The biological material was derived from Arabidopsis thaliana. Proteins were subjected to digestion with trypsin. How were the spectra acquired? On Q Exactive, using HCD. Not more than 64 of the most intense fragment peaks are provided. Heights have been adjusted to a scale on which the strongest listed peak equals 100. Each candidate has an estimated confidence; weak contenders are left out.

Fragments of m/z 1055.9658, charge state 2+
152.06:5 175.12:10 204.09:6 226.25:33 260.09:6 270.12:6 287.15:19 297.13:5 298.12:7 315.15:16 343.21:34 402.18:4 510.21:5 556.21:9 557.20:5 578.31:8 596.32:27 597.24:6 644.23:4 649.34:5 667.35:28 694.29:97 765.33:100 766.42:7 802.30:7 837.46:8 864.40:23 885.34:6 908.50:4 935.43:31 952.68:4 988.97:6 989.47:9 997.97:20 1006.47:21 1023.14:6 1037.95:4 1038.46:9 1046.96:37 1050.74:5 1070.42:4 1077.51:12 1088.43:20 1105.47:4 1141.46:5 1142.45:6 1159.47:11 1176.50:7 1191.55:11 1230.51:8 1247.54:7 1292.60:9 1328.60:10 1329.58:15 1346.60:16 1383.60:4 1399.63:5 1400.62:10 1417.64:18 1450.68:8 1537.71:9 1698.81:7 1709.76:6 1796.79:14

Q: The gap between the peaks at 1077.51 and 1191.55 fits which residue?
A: Difference 114.04, in line with asparagine (N) (residue mass 114.04).

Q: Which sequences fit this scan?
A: QWSGDSGTTNAAAVAPSS[Phospho]PAR
Posterior probability: 98%

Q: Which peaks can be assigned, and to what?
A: y_1 175.12, y_3 343.21, y_4 510.21, y_5 597.24, y_6 694.29, y_7 765.33, y_8 864.40, y_9 935.43, y_10 1006.47, y_11 1077.51, y_12 1191.55, y_13 1292.60, y_15 1450.68, y_16 1537.71, y_18 1709.76, y_19 1796.79, b_2 315.15, b_3 402.18, b_12 1176.50, b_13 1247.54, b_14 1346.60, b_15 1417.64, y_6-H3PO4 596.32, y_7-H3PO4 667.35, y_8-H3PO4 766.42, y_9-H3PO4 837.46, y_10-H3PO4 908.50, y_19-H3PO4 1698.81, b_2-H2O 297.13, b_2-NH3 298.12, b_5-H2O 556.21, b_5-NH3 557.20, b_6-NH3 644.23, b_8-NH3 802.30, b_11-NH3 1088.43, b_12-NH3 1159.47, b_13-NH3 1230.51, b_14-H2O 1328.60, b_14-NH3 1329.58, b_15-H2O 1399.63, b_15-NH3 1400.62, a_2 287.15, p-H2O++ 1046.96, int SGD 260.09

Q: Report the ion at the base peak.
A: It is y_7 at m/z 765.33: the last 7 residues (APSSPAR), charge 1+.